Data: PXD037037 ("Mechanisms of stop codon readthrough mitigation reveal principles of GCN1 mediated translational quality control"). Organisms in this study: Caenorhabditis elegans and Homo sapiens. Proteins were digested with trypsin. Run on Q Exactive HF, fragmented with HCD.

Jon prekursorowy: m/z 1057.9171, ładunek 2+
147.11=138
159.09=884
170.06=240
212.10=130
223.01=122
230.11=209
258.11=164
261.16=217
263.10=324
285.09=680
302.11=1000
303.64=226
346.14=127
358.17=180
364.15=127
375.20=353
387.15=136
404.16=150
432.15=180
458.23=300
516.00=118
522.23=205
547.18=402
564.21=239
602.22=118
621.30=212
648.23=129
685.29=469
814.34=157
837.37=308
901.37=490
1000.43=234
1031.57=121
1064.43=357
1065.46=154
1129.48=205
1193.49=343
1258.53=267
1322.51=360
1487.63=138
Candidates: {"WDFDTQEEYSEYM(ox)NNK": 0.99}
Modifications: oxidation on M13
Chemical formula: C92H123N21O35S
Calculated mass: 2113.8211 Da
Cleavages seen: 12 of 15
Source protein: Protein Red (IK, Q13123)
Precursor neutral mass: 2113.820 Da
Identified fragments: y1 at 147.11; y2 at 261.16; y3 at 375.20; y4 at 522.23; y5 at 685.29; y6 at 814.34; y7 at 901.37; y8 at 1064.43; y9 at 1193.49; y10 at 1322.51; b2 at 302.11; b4 at 564.21; y3-NH3 at 358.17; y4-CH4SO at 458.23; y5-CH4SO at 621.30; y7-CH4SO at 837.37; y8-CH4SO at 1000.43; y12-CH4SO at 1487.63; int TQ-H2O at 212.10; int TQ at 230.11; int QE at 258.11; int DF at 263.10; int FDT-H2O at 346.14; int FDT at 364.15; int QEE at 387.15; Imm-W at 159.09